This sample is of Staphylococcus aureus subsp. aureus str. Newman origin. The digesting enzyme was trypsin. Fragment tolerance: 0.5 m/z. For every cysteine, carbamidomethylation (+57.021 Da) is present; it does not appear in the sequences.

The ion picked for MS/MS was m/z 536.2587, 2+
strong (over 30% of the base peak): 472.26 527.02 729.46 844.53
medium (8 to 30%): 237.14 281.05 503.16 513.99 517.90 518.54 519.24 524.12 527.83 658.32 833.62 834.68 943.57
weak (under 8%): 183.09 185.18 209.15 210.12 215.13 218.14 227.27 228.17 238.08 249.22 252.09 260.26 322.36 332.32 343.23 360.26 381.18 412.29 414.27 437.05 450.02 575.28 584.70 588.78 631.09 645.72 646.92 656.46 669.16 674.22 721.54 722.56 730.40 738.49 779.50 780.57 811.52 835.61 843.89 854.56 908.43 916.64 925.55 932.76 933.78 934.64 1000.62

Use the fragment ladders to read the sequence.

The precursor m/z of 536.2587 at charge 2+ translates to a neutral mass of 1070.503 Da.

From a start of water plus a proton (19.018), the y ions read from the C-terminal end:
y2 218.14: +199.12 = perhaps A + K/Q (order unknown)
y3 381.18: +163.04 = Y
y5 658.32: +277.14 = perhaps N + Y (order unknown)
y6 729.46: +71.14 = A
y7 844.53: +115.07 = D
y8 943.57: +99.04 = V
y9 1000.62: +57.05 = G
From the last y ion up to MH+: 70.89 = A

b series read N-terminus first; origin at a proton (1.007):
b? 228.17: +227.16 = perhaps A + R, or K/Q + V, or L/I + N (order unknown)
b? 343.23: +115.06 = D
b? 414.27: +71.04 = A
b? 854.56: +440.29 = an unread stretch
Last b ion to MH+ minus water: 198.94 = perhaps A + K/Q (order unknown)

That gives AGVDA<277.14>Y<199.12>; these steps do not settle the rest.

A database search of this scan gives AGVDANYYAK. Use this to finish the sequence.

277.14: NY, 277.106 by calculation
199.12: AK, 199.132 by calculation
Total: 1070.503 Da calculated, 1070.503 Da from the precursor.

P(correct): 99%
Fragment assignments: {"527.02": "p-H2O++", "844.53": "y7", "472.26": "y8++", "729.46": "y6", "658.32": "y5", "943.57": "y8", "343.23": "b4", "381.18": "y3", "414.27": "b5", "228.17": "b3", "218.14": "y2", "1000.62": "y9", "854.56": "b8", "908.43": "b9-NH3", "730.40": "y6 iso1"}